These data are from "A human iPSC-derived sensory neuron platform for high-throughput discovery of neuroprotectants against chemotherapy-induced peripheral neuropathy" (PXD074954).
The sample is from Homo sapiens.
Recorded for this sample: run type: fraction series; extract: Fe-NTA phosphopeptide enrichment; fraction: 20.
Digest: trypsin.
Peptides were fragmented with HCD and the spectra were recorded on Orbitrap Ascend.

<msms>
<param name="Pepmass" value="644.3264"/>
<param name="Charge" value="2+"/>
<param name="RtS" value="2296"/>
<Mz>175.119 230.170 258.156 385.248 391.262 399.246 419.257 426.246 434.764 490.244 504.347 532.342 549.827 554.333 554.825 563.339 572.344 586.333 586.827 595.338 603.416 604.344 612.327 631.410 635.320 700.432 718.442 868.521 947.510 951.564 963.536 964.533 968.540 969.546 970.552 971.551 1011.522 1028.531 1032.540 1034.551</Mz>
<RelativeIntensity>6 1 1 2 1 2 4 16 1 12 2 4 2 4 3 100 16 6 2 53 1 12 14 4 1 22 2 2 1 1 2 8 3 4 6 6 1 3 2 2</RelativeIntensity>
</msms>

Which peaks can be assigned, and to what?
175.119 -> y1, 258.156 -> y2-CH4SO, 391.262 -> a1, 419.257 -> b1, 426.246 -> y4-CH4SO, 490.244 -> y4, 504.347 -> a2, 532.342 -> b2, 595.338 -> prec-H3PO4++, 603.416 -> a3, 612.327 -> prec-CH4SO++, 631.410 -> b3, 635.320 -> prec-H2O++, 700.432 -> b4-H3PO4, 868.521 -> b6-H3PO4

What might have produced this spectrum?
(tmtpro)-NLVS(ph)PAM(ox)R (99%)

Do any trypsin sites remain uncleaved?
Zero missed sites.

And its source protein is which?
Nuclear receptor coactivator 6 (NCOA6, Q14686), residues 1478 to 1485.

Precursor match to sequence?
Taking 644.3262 as the calculated m/z, the error equals +0.3 ppm.